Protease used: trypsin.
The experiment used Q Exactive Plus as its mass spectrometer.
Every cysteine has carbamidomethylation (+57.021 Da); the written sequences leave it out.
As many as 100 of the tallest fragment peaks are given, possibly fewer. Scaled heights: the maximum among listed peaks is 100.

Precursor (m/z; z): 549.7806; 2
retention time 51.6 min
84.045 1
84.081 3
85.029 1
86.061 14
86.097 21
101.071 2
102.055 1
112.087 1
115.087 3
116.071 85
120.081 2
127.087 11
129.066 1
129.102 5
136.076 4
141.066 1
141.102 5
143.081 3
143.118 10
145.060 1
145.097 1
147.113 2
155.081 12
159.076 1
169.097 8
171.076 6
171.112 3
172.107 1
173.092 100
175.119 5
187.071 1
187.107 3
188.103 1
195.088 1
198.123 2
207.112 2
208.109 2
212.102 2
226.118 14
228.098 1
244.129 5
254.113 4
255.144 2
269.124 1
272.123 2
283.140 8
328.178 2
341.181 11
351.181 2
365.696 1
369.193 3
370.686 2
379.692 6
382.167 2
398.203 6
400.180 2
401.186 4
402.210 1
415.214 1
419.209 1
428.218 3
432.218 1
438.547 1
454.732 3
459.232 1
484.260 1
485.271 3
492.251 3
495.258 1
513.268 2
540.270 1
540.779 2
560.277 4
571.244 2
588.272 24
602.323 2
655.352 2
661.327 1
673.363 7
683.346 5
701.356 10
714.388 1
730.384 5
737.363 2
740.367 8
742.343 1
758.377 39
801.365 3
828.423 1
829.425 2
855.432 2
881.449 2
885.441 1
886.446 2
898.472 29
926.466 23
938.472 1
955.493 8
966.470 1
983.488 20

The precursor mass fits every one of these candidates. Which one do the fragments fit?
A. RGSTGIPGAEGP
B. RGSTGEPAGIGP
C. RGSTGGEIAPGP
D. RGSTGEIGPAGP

Which one? D, RGSTGEIGPAGP.

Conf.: 99%
Explained peaks: 84.045 is E-H2O immonium | 86.097 is L/I immonium | 101.071 is int(AG-CO) | 102.055 is E immonium | 112.087 is R-NH3 immonium | 116.071 is y1 | 129.066 is int(AG) | 141.066 is int(TG-H2O) | 141.102 is int(PA-CO) | 143.118 is int(IG-CO) | 145.060 is int(GS) | 155.081 is y2-H2O | 159.076 is int(TG) | 169.097 is int(PA) | 171.112 is int(IG) | 173.092 is y2 | 187.071 is int(GE) | 226.118 is y3-H2O | 244.129 is y3 | 283.140 is int(GPAG) | 341.181 is y4 | 351.181 is b7^2 | 370.686 is b8-H2O^2 | 379.692 is b8^2 | 398.203 is y5 | 402.210 is b4 | 419.209 is b9-H2O^2 | 428.218 is b9^2 | 454.732 is b10-H2O^2 | 459.232 is b5 | 492.251 is b11^2 | 540.779 is p-H2O^2 | 560.277 is a6 | 571.244 is b6-NH3 | 588.272 is b6 | 673.363 is a7 | 683.346 is b7-H2O | 701.356 is b7 | 730.384 is a8 | 740.367 is b8-H2O | 758.377 is b8 | 855.432 is b9 | 898.472 is a10 | 926.466 is b10 | 955.493 is a11 | 966.470 is b11-NH3 | 983.488 is b11